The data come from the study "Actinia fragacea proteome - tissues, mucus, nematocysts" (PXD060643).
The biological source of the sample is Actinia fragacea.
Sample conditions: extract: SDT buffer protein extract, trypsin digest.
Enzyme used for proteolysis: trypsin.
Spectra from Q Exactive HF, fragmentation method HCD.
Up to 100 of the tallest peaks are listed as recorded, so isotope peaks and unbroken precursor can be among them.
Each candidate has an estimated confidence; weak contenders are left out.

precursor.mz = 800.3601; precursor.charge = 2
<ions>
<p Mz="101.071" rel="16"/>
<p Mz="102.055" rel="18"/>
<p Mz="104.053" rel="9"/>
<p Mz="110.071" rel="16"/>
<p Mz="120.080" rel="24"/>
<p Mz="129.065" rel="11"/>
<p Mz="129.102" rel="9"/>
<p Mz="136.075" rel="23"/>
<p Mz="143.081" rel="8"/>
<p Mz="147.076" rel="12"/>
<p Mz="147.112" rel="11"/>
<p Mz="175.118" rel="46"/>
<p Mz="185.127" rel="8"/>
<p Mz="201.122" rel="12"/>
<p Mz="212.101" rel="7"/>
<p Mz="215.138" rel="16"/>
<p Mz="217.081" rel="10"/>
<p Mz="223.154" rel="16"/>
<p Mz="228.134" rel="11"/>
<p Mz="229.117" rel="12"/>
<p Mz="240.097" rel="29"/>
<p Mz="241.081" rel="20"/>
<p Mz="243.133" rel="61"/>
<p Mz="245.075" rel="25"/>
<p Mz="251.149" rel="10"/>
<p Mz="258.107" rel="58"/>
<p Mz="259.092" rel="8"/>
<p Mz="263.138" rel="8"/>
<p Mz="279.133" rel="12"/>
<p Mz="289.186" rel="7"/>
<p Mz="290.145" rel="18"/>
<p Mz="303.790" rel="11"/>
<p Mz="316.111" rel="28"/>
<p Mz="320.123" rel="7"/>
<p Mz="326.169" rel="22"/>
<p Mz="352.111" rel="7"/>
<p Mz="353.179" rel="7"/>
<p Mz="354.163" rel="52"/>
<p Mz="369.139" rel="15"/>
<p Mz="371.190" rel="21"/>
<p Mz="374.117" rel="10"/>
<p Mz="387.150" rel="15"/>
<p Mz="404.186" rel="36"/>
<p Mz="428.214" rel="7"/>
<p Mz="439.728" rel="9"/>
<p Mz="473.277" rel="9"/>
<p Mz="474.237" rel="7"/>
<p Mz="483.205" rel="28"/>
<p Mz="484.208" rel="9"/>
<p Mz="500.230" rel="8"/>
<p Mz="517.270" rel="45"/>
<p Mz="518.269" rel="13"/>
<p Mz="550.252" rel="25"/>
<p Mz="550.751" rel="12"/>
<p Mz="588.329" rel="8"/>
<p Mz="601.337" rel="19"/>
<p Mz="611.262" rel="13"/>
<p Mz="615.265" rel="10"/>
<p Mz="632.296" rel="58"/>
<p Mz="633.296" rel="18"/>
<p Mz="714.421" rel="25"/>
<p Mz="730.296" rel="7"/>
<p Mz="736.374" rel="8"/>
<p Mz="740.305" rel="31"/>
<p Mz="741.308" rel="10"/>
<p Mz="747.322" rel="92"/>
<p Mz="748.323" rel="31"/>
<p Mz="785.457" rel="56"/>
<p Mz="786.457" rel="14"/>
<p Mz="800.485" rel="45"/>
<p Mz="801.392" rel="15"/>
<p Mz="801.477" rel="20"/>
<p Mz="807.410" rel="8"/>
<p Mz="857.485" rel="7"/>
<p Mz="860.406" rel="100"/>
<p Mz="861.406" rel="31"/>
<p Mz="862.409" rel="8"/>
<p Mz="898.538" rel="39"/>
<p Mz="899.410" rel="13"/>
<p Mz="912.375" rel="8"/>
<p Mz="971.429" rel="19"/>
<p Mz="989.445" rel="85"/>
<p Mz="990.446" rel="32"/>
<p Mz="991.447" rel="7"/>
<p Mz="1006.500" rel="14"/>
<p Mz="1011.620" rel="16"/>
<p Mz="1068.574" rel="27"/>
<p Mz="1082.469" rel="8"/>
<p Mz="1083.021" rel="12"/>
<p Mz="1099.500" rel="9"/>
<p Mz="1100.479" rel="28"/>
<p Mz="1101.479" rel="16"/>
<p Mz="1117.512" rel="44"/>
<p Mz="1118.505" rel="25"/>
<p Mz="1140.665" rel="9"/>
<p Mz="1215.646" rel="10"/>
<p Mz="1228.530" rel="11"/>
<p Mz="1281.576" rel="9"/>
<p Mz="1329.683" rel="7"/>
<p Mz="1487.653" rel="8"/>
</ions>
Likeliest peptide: (-17.03)-QELEQELDDLNDR
Conf.: high, 99%
Chemical formula: C65H102N18O29 | Intensity explained: 63% | Cleavages seen: 11 of 12 | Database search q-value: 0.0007 | Protein: Myosin heavy chain, striated muscle-like isoform X1 (LOC116299520, A0A6P8IE54) | Protein positions: 1127-1139 | Residues the ladder does not order: Q1-E2
Annotation: 175.118 y1, 290.145 y2, 404.186 y3, 517.270 y4, 632.296 y5, 747.322 y6, 860.406 y7, 989.445 y8, 1117.512 y9, 241.081 b2, 354.163 b3, 483.205 b4, 611.262 b5, 740.305 b6, 615.265 y5-NH3, 730.296 y6-NH3, 971.429 y8-H2O, 1099.500 y9-H2O, 1100.479 y9-NH3, 550.252 y9-H2O^2, 1228.530 y10-H2O, 326.169 a3, 201.122 int LD-CO, 215.138 int EL-CO, 228.134 int LN, 229.117 int LD, 240.097 int EQ-H2O, 243.133 int EL, 258.107 int EQ, 353.179 int LEQ-H2O, 369.139 int EQE-H2O, 371.190 int LEQ, 387.150 int EQE, 500.230 int ELEQ, 101.071 immonium Q, 102.055 immonium E, 484.208 b4 M+1, 518.269 y4 M+1, 550.751 y9-H2O^2 M+1, 633.296 y5 M+1, 741.308 b6 M+1, 748.323 y6 M+1, 861.406 y7 M+1, 862.409 y7 M+2, 990.446 y8 M+1, 991.447 y8 M+2, 1101.479 y9-NH3 M+1